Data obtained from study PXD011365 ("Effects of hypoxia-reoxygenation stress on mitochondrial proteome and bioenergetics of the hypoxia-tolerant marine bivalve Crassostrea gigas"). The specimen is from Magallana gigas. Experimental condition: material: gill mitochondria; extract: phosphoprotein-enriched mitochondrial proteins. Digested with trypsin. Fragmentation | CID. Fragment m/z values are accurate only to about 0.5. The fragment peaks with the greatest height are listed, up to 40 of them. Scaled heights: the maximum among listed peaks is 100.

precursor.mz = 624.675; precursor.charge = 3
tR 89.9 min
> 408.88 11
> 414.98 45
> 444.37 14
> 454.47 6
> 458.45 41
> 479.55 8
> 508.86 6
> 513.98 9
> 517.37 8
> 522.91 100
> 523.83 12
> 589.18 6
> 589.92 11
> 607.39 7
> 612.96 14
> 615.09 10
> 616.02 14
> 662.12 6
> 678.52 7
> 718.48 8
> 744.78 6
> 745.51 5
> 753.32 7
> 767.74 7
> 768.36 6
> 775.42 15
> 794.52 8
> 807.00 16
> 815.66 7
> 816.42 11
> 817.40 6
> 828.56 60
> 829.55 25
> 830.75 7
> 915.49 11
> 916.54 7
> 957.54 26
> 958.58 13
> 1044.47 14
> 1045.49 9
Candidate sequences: {"IDRPGNYVEPTIISGLK": "90%"}
PTMs: none; Formula: C84H138N22O26; Monoisotopic mass: 1871.0153 Da; Backbone bonds with an ion: 5 of 16
Assigned peaks:
408.88	b(7)(2+)
414.98	y(8)(2+)
458.45	b(8)(2+)
479.55	y(9)(2+)
513.98	b(9)-18(2+)
517.37	y(5)
522.91	b(9)(2+)
612.96	b(11)-18(2+)
678.52	b(12)(2+)
807.00	b(15)(2+)
816.42	b(7)
817.40	b(7) iso1
828.56	y(8)
829.55	y(8) iso1
915.49	b(8)
916.54	b(8) iso1
957.54	y(9)
958.58	y(9) iso1
1044.47	b(9)
1045.49	b(9) iso1